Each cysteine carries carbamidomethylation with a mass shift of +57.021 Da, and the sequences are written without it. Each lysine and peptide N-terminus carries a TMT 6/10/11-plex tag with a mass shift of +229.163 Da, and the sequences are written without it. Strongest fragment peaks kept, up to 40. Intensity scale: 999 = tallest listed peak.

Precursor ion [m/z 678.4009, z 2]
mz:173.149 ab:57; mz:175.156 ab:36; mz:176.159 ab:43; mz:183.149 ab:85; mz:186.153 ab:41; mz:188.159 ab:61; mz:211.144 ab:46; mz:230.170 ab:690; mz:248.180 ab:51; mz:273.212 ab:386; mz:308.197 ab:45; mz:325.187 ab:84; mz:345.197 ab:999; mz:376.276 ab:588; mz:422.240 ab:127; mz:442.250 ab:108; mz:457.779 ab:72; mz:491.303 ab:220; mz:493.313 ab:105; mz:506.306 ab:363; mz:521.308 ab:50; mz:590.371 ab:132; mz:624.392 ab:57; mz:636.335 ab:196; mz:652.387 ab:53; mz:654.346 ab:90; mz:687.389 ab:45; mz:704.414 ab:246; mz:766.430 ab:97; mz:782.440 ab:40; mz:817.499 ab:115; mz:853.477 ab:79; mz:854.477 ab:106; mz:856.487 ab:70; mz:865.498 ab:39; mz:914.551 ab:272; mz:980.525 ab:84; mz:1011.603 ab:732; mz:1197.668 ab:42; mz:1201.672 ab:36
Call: DPPLNVDK (confidence 99%)
Modifications: only the fixed ones; Precursor mass error: +0.8 ppm; Source protein: Ras-related protein M-Ras (Mras, P97538); Location: 159-166; Precursor neutral mass: 1354.787 Da
Peak labels: b1 345.197; y7 1011.603; whole tag 230.170; y1 376.276; y7^2 506.306; y6 914.551; y4 704.414; y2 491.303; int. PPLNVD 636.335; y3 590.371; int. PPLN 422.240; y5 817.499; b2 442.250; b5 766.430; int. PL-CO 183.149; b7 980.525; int. PLN 325.187; y6^2 457.779; a4 624.392; b4 652.387; int. PPLNV 521.308; int. PL 211.144; y4-NH3 687.389; int. PPL 308.197; b6 865.498

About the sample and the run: The sample was taken from Rattus norvegicus. Recorded for this sample: material: whole brain. The protein sample was treated with trypsin for digestion. Spectra were acquired by HCD fragmentation; the instrument was Orbitrap Fusion.